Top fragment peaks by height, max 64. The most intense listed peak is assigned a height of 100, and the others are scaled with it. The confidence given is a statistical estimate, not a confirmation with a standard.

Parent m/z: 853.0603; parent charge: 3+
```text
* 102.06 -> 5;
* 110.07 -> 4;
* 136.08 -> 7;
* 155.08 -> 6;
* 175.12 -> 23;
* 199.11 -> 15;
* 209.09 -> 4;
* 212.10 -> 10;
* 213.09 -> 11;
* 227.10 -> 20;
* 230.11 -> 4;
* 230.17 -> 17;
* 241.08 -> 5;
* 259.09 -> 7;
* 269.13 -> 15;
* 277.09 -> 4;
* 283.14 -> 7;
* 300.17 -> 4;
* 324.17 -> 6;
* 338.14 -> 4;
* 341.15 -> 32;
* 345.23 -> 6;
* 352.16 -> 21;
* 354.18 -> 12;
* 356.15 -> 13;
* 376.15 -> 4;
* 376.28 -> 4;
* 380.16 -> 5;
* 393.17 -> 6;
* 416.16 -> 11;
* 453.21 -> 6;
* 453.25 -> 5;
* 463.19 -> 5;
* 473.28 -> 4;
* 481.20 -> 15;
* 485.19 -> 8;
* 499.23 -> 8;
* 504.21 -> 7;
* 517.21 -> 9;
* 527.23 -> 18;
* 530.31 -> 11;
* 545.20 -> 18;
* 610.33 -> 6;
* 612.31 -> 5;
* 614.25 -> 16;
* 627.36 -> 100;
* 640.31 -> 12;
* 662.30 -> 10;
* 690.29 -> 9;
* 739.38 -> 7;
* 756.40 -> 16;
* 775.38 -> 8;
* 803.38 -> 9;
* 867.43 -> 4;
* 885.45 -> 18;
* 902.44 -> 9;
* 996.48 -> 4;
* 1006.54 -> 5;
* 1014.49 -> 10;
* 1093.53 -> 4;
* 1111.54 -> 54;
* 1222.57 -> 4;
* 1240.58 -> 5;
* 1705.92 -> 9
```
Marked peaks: 175.12 -> y1 +R; 345.23 -> y3 +AV; 473.28 -> y5 +GA; 530.31 -> y6 +G; 627.36 -> y7 +P; 756.40 -> y8 +E; 885.45 -> y9 +E; 1014.49 -> y10 +E; 1111.54 -> y11 +P; 1240.58 -> y12 +E; 376.15 -> b3 +YPD; 504.21 -> b4 +Q; 690.29 -> b5 +W; 803.38 -> b6 +I; 902.44 -> b7 +V; 610.33 -> y7-NH3; 739.38 -> y8-NH3; 867.43 -> y9-H2O; 996.48 -> y10-H2O; 499.23 -> y10-NH3^2; 1093.53 -> y11-H2O; 1222.57 -> y12-H2O; 662.30 -> a5; 775.38 -> a6; 155.08 -> int PG; 199.11 -> int EP-CO; 209.09 -> int EP-H2O; 212.10 -> int PGG; 213.09 -> int PD; 227.10 -> int EP; 241.08 -> int EE-H2O; 259.09 -> int EE; 283.14 -> int PGGA; 300.17 -> int WI; 338.14 -> int EPE-H2O; 341.15 -> int PDQ; 354.18 -> int PGGAA; 356.15 -> int EPE; 416.16 -> int P[+15.9949]GGGM; 453.25 -> int PGGAAV; 485.19 -> int EPEE; 527.23 -> int PDQW; 545.20 -> int P[+15.9949]GGGME; 640.31 -> int PDQWI; 102.06 -> imm. E; 136.08 -> imm. Y
Putative peptide: YPDQWIVP[+15.9949]GGGMEPEEEPGGAAVR
ID confidence: 75%
Runners-up: YPDQWIVPGGGM[+15.9949]EPEEEPGGAAVR 25%

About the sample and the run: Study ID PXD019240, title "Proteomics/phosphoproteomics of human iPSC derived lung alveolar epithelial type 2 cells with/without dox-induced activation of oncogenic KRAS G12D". The sample analysed here came from Homo sapiens. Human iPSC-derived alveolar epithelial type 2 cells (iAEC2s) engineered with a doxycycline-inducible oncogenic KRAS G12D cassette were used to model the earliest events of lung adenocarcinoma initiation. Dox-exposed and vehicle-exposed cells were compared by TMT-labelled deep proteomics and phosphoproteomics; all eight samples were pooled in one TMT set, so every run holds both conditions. Sample details: strain: iPSC line with NKX2-1 GFP and SFTPC tdTomato reporters; material: iPSC-derived alveolar epithelial type 2 cells; genotype: doxycycline-inducible KRAS G12D in AAVS1; extract: whole proteome; tmt mix: doxycycline vs vehicle. The protease used was trypsin. These spectra were measured on Q Exactive HF-X. Fragment peaks have been charge-reduced to 1+ wherever their charge could be determined.